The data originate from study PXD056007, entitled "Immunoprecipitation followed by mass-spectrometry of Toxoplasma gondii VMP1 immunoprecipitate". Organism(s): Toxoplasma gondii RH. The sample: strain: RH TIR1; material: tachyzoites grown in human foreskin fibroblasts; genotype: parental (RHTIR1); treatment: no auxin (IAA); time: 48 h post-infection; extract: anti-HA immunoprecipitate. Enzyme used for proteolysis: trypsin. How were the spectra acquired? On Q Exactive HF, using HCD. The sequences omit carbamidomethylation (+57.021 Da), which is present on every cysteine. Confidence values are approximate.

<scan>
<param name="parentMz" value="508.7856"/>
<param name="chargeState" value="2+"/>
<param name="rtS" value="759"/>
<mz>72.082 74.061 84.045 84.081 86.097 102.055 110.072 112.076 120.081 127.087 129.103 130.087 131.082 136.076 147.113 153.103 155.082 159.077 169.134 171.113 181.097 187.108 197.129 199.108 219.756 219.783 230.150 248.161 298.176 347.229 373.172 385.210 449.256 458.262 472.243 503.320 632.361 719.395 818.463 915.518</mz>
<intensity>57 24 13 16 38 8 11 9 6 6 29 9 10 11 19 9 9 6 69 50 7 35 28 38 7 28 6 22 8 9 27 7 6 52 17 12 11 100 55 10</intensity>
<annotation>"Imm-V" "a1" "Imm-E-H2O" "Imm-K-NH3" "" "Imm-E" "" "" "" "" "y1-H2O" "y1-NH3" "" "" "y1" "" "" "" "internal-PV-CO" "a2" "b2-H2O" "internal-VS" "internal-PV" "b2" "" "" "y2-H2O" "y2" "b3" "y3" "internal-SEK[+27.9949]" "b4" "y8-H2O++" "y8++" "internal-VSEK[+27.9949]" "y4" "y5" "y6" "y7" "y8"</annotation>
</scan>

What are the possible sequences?
TPVSEK[+27.9949]VTK
Confidence: good

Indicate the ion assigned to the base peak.
The annotation at m/z 719.395 is y6, which stands for the last 6 residues (SEKVTK), charge 1+.

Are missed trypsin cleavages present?
There are none.

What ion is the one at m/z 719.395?
The peak at m/z 719.395 belongs to y6, i.e. the last 6 residues (SEKVTK), charge 1+.

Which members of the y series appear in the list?
y1, y2, y3, y4, y5, y6, y7 and y8.